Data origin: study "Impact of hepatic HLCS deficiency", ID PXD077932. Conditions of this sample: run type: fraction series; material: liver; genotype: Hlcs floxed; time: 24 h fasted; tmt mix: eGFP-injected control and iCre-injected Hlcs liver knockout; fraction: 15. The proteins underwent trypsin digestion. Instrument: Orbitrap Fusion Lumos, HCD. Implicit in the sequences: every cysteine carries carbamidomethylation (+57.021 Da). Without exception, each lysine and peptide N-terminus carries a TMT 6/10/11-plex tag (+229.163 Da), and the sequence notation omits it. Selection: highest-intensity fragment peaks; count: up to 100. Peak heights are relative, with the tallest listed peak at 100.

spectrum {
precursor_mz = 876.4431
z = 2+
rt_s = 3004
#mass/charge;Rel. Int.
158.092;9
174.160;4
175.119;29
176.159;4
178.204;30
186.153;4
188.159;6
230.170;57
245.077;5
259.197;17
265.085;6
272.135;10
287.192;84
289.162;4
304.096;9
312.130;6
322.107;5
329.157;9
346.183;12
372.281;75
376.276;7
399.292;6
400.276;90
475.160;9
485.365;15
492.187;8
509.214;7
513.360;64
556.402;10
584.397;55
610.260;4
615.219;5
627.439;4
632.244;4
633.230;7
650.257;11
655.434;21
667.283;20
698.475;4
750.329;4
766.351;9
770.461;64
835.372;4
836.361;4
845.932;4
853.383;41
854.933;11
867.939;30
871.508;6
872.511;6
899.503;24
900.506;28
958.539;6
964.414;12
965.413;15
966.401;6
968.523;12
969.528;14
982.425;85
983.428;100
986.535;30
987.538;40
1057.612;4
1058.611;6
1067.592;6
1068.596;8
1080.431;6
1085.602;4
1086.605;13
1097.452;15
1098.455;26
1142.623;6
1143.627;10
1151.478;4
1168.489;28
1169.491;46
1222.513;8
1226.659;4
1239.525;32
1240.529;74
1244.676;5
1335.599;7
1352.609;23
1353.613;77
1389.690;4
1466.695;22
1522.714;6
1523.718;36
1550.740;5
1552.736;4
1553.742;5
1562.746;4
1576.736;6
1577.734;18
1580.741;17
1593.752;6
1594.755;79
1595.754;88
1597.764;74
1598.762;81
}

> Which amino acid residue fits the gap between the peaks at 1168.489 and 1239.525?
The residue matching the gap of 71.036 is alanine (A), residue mass 71.037.

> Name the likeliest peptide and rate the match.
GILAADESVGTM[Dioxidation]GNR (90%)

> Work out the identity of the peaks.
y1-NH3 = 158.092, y1 = 175.119, whole tag = 230.170, int DE = 245.077, a1 = 259.197, int TM[Dioxidation] = 265.085, y2-NH3 = 272.135, b1 = 287.192, y2 = 289.162, int GTM[Dioxidation]-H2O = 304.096, int GTM[Dioxidation] = 322.107, y3-NH3 = 329.157, y3 = 346.183, a2 = 372.281, b2 = 400.276, a3 = 485.365, y4-NH3 = 492.187, y4 = 509.214, b3 = 513.360, a4 = 556.402, b4 = 584.397, y5 = 610.260, a5 = 627.439, y6-NH3 = 650.257, b5 = 655.434, y6 = 667.283, y7 = 766.351, b6 = 770.461, y8-H2O = 835.372, y8-NH3 = 836.361, y8 = 853.383, a7 = 871.508, a7 iso1 = 872.511, b7 = 899.503, a8 = 958.539, y9-H2O = 964.414, b8-H2O = 968.523, b8-H2O iso1 = 969.528, y9 = 982.425, y9 iso1 = 983.428, b8 = 986.535, a9 = 1057.612, b9-H2O = 1067.592, y10-NH3 = 1080.431, b9 = 1085.602, y10 = 1097.452, b10 = 1142.623, y11 = 1168.489, y12 = 1239.525, y13 = 1352.609

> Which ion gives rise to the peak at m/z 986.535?
The peak at m/z 986.535 is the ion b8, which here means the first 8 residues (GILAADES), charge 1+.

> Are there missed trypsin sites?
Missed cleavages: none.